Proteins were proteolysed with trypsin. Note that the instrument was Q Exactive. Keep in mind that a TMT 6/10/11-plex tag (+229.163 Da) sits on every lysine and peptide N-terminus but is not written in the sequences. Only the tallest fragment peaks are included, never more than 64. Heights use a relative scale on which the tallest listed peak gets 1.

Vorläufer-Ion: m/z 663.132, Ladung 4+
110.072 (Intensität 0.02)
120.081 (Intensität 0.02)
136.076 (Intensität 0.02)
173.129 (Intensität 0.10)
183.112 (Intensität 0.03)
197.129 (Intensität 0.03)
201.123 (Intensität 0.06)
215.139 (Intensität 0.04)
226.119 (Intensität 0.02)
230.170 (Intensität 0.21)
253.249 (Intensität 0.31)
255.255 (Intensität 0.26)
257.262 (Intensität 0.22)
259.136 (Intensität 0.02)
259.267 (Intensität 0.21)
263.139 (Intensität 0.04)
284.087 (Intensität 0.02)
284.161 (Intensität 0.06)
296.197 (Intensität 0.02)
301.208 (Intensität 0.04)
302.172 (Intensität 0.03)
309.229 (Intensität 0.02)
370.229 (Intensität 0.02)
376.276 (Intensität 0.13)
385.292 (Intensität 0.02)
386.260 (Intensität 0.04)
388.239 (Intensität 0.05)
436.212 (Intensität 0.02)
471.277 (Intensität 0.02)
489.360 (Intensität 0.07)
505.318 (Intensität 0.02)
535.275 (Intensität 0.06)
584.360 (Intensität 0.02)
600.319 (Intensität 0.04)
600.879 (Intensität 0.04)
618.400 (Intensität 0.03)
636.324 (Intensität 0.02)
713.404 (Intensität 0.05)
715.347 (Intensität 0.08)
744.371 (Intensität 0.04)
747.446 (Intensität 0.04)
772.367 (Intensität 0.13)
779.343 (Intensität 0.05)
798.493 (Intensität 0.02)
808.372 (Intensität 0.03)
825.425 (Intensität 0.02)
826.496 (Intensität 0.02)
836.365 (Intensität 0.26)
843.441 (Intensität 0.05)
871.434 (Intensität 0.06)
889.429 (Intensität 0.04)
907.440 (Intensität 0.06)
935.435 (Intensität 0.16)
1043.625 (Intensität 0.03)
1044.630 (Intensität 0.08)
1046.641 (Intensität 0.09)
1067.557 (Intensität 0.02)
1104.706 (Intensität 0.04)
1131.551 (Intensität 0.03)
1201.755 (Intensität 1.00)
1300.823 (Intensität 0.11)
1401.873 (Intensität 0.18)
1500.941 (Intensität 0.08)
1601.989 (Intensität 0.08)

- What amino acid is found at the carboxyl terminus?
  K, that is, lysine.

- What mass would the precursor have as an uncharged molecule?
  2648.499 Da [(m/z − 1.00728) × 4].

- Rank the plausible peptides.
  1. ASM[Oxidation]EN[Deamidated]GVLTVTVPKEEIK	0.98

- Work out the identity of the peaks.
  TV-CO internal 173.129 | TV-H2O internal 183.112 | VP internal 197.129 | TV internal 201.123 | LT internal 215.139 | whole tag 230.170 | TVT-H2O internal 284.161 | b1 301.208 | TVT internal 302.172 | b2-H2O 370.229 | y1 376.276 | b2 388.239 | b3-CH4SO 471.277 | y2 489.360 | b3 535.275 | PKE internal 584.360 | b4-CH4SO 600.319 | y3 618.400 | PKEE internal 713.404 | b5-CH4SO 715.347 | y4 747.446 | b6-CH4SO 772.367 | b5 779.343 | a6 808.372 | b6 836.365 | b7-CH4SO 871.434 | a7 907.440 | b7 935.435 | y5 1104.706 | b9-H2O 1131.551 | y6 1201.755 | y7 1300.823 | y8 1401.873 | y9 1500.941 | y10 1601.989

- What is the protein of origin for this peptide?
  18.1 kDa class I heat shock protein (HSP18.1, P19243, Pisum sativum), residues 130 to 147; number of other genes with the same peptide: 3.

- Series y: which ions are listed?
  y1, y2, y3, y4, y5, y6, y7, y8, y9 and y10.

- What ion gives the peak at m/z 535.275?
  The peak at m/z 535.275 is assigned to b3, which represents the first 3 residues (ASM), charge 1+.